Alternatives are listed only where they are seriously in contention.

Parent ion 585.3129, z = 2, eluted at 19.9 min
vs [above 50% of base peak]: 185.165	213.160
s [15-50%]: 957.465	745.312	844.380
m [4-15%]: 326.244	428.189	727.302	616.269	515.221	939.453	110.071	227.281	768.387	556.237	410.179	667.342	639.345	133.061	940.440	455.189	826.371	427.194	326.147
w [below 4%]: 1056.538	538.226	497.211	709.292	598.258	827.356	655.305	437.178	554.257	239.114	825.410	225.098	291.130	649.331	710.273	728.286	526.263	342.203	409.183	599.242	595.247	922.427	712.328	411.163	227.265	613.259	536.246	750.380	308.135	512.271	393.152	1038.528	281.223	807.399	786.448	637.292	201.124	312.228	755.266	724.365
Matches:
#1 IVLVETSHTGN, probability 99%
Modified residues: none | Precursor mass error: +2.1 ppm | Intensity explained: 82% | Bond coverage: 9 of 10 | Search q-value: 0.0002 | Residues whose order the peaks leave open: T9-G10
Assigned peaks: 110.071 = Imm-H, 133.061 = y1, 185.165 = a2, 213.160 = b2, 225.098 = internal SH, 239.114 = internal HT, 291.130 = y3, 308.135 = internal TSH-H2O, 312.228 = internal VLV, 326.147 = internal TSH, 326.244 = b3, 342.203 = internal LVE, 410.179 = y4-H2O, 411.163 = y4-NH3, 427.194 = internal TSHT, 428.189 = y4, 455.189 = internal ETSH, 497.211 = y5-H2O, 515.221 = y5, 598.258 = y6-H2O, 599.242 = y6-NH3, 616.269 = y6, 727.302 = y7-H2O, 728.286 = y7-NH3, 745.312 = y7, 826.371 = y8-H2O, 827.356 = y8-NH3, 844.380 = y8, 939.453 = y9-H2O, 940.440 = y9-NH3, 957.465 = y9, 1038.528 = y10-H2O, 1056.538 = y10

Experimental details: Enzyme: trypsin. The peptide ions were fragmented by HCD.